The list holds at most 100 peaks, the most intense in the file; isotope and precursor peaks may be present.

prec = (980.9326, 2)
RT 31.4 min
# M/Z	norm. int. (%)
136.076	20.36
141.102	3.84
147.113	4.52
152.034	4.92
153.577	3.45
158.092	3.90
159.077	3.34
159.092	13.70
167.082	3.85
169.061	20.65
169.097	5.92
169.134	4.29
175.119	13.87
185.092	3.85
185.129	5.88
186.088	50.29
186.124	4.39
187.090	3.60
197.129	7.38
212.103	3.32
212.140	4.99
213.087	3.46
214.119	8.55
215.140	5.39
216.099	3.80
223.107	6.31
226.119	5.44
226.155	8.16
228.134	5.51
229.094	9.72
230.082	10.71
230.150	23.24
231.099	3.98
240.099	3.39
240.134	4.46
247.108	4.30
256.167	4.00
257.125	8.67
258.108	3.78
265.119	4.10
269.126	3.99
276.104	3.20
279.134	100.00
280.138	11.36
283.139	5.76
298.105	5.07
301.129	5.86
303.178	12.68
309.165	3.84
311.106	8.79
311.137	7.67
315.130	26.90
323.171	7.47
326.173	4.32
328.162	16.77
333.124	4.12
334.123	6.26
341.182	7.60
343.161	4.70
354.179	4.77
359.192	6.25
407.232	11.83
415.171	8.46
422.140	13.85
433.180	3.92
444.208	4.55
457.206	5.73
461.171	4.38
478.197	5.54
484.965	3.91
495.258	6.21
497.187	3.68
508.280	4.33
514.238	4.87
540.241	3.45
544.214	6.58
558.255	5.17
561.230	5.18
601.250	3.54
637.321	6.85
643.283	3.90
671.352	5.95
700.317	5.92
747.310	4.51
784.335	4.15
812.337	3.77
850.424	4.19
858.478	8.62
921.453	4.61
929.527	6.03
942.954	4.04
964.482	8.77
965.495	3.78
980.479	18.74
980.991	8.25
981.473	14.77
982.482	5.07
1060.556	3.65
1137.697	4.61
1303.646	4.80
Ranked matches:
1. GQEYM(+15.99)WWNNVETKPY (0.95)
Chemical formula: C90H121N21O27S
Measured neutral mass: 1959.851 Da
What each peak is: 279.134 y2+; 407.232 y3+; 508.280 y4+; 637.321 y5+; 850.424 y7+; 964.482 y8+; 186.088 b2+; 315.130 b3+; 478.197 b4+; 169.061 b2-NH3+; 298.105 b3-NH3+; 461.171 b4-NH3+; 561.230 b5-CH4SO+; 747.310 b6-CH4SO+; 158.092 a2+; 328.162 NNV internal; 341.182 ETK-H2O internal; 343.161 NVE internal; 359.192 ETK internal; 415.171 WNN internal; 444.208 NVET internal; 457.206 NNVE internal; 497.187 YM(+15.99)W internal; 601.250 WWNN internal; 136.076 imm. Y; 159.092 imm. W; 187.090 b2+ isotope; 280.138 y2+ isotope

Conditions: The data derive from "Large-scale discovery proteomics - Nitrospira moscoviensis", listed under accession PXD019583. Biological source: Nitrospira moscoviensis. Deep discovery proteomics of the nitrite-oxidizing bacterium Nitrospira moscoviensis grown on nitrite in a membrane bioreactor, to confirm expression of a genome-scale metabolic model. A soluble/whole-cell protein digest was split into 8 high pH reversed-phase fractions, and a membrane protein fraction was digested with five protease schemes; each was injected in duplicate. Digestion: trypsin. For these measurements the instrument was Q Exactive.